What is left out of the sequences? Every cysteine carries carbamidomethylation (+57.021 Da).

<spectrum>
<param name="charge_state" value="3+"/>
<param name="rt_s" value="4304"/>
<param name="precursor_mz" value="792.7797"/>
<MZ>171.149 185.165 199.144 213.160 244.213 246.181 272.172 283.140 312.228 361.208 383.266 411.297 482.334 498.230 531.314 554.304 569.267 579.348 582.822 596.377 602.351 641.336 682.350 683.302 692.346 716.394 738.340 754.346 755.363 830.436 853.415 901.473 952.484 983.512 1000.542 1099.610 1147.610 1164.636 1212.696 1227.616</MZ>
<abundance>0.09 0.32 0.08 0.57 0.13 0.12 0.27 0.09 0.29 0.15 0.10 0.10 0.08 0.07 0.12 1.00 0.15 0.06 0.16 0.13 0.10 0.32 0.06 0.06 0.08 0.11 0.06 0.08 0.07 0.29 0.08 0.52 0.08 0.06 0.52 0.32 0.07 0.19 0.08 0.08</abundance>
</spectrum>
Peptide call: VLVVANPANTNALVVANNAGIDVK 99%
PTMs: none | Formula: C104H178N30O33 | Error: +0.0 ppm | Cleavages seen: 15 of 23 | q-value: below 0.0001 | Neutral mass: 2375.317 Da | Order not fixed by the main ion series: V1-L2, P7-A12, G20-I21, V23-K24
Explained peaks: 246.18 y2; 361.21 y3; 531.31 y5; 602.35 y6; 716.39 y7; 830.44 y8; 901.47 y9; 1000.54 y10; 1099.61 y11; 1212.70 y12; 213.16 b2; 312.23 b3; 411.30 b4; 482.33 b5; 596.38 b6; 1164.64 b12; 579.35 b6-NH3; 1147.61 b12-NH3; 185.17 a2; 171.15 VV-CO internal; 199.14 VV internal; 283.14 ANP internal; 383.27 LVVA internal; 498.23 PANTN internal; 569.27 PANTNA internal

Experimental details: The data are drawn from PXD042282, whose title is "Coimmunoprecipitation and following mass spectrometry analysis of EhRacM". The analysed material came from Entamoeba histolytica HM-1:IMSS. Recorded for this sample: strain: HM-1:IMSS; material: trophozoites; genotype: HA-EhRacM overexpression; treatment: DSP crosslinking; medium: BIS medium; extract: anti-HA co-immunoprecipitation eluate. Protein digestion was performed with trypsin. Instrument | Orbitrap Fusion Lumos.